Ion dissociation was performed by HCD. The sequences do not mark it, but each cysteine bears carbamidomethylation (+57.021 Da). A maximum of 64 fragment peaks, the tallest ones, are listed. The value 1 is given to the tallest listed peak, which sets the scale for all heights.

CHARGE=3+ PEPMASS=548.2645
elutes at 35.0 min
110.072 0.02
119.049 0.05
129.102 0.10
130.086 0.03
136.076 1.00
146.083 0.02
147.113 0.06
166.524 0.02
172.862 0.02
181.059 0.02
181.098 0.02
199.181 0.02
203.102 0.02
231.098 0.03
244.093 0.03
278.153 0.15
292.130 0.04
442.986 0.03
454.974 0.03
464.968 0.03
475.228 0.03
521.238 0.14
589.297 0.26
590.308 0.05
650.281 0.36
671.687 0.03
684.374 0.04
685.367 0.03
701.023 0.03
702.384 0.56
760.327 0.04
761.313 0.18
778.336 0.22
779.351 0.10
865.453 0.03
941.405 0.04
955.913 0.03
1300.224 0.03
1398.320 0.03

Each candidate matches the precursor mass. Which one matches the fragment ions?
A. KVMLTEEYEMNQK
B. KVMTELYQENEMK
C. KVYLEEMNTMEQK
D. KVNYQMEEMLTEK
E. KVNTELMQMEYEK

B = KVMTELYQENEMK.

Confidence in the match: near certain
Labelled peaks: 147.113 y(1) | 278.153 y(2) | 521.238 y(4) | 650.281 y(5) | 778.336 y(6) | 941.405 y(7) | 589.297 b(5) | 702.384 b(6) | 865.453 b(7) | 129.102 y(1)-H2O | 130.086 y(1)-NH3 | 760.327 y(6)-H2O | 761.313 y(6)-NH3 | 684.374 b(6)-H2O | 203.102 internal TE-CO | 231.098 internal TE | 244.093 internal EN | 292.130 internal YQ | 136.076 immonium Y